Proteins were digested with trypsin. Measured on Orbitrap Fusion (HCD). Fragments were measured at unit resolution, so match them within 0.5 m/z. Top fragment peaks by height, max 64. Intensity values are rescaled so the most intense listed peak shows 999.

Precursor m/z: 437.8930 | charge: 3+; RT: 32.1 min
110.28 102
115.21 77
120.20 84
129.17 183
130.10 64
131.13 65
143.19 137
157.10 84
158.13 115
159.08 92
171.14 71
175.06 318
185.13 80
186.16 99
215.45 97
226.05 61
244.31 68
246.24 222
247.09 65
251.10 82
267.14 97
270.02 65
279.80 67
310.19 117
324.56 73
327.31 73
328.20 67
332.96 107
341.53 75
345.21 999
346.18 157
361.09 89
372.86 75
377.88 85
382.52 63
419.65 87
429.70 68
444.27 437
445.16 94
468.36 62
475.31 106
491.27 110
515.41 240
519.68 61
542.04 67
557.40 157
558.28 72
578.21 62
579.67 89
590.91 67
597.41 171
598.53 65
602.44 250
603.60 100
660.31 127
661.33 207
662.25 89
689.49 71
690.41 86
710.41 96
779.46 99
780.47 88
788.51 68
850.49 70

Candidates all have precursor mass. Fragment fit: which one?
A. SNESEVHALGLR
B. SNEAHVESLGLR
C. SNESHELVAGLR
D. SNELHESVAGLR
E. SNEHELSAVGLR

Answer: E, SNEHELSAVGLR. How many b and y ions does each candidate match? 3 for A, 4 for B, 4 for C, 7 for D and 9 for E.

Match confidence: confident, 99%
Peak assignments: [(175.06, "y1"), (345.21, "y3"), (444.27, "y4"), (515.41, "y5"), (602.44, "y6"), (491.27, "y9²⁺"), (468.36, "b4"), (597.41, "b5"), (710.41, "b6"), (158.13, "y1-NH3"), (327.31, "y3-H2O"), (185.13, "b2-NH3"), (850.49, "b8-H2O"), (475.31, "b9-H2O²⁺"), (110.28, "imm H"), (445.16, "y4 M+1"), (598.53, "b5 M+1"), (603.60, "y6 M+1")]